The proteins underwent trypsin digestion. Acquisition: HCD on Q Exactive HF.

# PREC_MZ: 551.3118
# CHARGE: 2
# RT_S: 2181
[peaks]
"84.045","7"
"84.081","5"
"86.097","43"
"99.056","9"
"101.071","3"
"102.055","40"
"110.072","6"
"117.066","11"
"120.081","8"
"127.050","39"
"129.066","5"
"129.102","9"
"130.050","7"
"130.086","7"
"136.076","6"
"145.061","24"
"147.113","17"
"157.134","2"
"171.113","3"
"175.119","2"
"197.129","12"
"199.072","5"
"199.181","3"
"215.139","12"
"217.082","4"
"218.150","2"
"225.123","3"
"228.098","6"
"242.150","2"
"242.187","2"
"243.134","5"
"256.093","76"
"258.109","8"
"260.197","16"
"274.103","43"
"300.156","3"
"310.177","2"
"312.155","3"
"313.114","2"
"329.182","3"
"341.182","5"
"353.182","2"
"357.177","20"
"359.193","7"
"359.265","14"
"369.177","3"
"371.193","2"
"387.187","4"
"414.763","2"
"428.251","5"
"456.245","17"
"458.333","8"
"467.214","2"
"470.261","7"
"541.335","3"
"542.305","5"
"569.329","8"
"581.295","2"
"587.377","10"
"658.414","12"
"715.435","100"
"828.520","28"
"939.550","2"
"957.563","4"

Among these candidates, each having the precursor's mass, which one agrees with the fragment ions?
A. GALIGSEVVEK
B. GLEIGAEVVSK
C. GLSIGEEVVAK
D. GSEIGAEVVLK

Which one? D, GSEIGAEVVLK.

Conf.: confident
Identified fragments:
- 84.045: E-H2O immonium
- 84.081: K-NH3 immonium
- 86.097: L/I immonium
- 101.071: int GA-CO
- 102.055: E immonium
- 117.066: a2
- 127.050: b2-H2O
- 129.066: int GA
- 129.102: y1-H2O
- 130.086: y1-NH3
- 145.061: b2
- 147.113: y1
- 171.113: int IG
- 199.072: int SE-H2O
- 215.139: int EI-CO
- 217.082: int SE
- 225.123: int EI-H2O
- 242.150: int IGA
- 242.187: y2-H2O
- 243.134: int EI
- 256.093: b3-H2O
- 258.109: int GAE
- 260.197: y2
- 274.103: b3
- 300.156: int EIG
- 357.177: int GAEV
- 359.193: a4
- 359.265: y3
- 369.177: b4-H2O
- 371.193: int EIGA
- 387.187: b4
- 414.763: y8++
- 458.333: y4
- 542.305: prec-H2O++
- 587.377: y5
- 658.414: y6
- 715.435: y7
- 828.520: y8
- 939.550: y9-H2O
- 957.563: y9